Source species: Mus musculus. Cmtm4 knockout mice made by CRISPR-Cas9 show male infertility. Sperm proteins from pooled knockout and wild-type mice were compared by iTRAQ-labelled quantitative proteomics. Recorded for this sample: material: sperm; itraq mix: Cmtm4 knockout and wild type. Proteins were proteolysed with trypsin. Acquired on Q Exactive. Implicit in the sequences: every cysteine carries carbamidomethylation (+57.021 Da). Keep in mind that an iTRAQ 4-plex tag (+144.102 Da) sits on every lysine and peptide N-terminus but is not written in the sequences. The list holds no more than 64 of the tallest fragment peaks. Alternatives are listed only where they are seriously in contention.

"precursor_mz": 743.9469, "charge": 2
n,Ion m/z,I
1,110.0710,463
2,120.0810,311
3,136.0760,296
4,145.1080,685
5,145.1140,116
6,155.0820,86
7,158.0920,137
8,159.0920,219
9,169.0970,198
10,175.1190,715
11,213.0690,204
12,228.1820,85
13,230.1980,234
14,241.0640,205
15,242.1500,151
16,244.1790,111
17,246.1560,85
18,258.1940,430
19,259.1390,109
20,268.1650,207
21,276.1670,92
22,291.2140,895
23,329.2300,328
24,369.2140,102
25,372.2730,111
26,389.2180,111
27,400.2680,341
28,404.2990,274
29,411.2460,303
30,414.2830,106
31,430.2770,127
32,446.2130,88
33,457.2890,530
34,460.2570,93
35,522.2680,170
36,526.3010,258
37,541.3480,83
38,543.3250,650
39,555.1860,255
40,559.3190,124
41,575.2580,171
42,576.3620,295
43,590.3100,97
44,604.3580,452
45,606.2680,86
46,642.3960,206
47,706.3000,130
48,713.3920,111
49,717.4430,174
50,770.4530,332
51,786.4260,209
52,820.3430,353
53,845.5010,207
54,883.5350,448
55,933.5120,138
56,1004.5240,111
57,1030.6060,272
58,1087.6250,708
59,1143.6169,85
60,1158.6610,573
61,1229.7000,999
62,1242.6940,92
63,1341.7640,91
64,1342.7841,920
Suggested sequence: LAAGFLQVPAVTR [0.99]
Formula: C66[13C]3H115N18[15N]O17
Monoisotopic mass: 1485.8789 Da
Mass error: +0.2 ppm
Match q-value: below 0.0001
Residues whose order the peaks leave open: P9-V11
What each peak is: Imm-F (120.0810), tag ion (145.1080), y1-NH3 (158.0920), internal-PA (169.0970), y1 (175.1190), a1 (230.1980), internal-LQ (242.1500), b1 (258.1940), y2-NH3 (259.1390), internal-VPA (268.1650), y2 (276.1670), b2 (329.2300), internal-PAVT (369.2140), a3 (372.2730), internal-FLQ (389.2180), b3 (400.2680), b4 (457.2890), y5-NH3 (526.3010), y5 (543.3250), a5 (576.3620), b5 (604.3580), y6 (642.3960), b6 (717.4430), y7 (770.4530), b7 (845.5010), y8 (883.5350), y9 (1030.6060), y10 (1087.6250), y11 (1158.6610), y12 (1229.7000)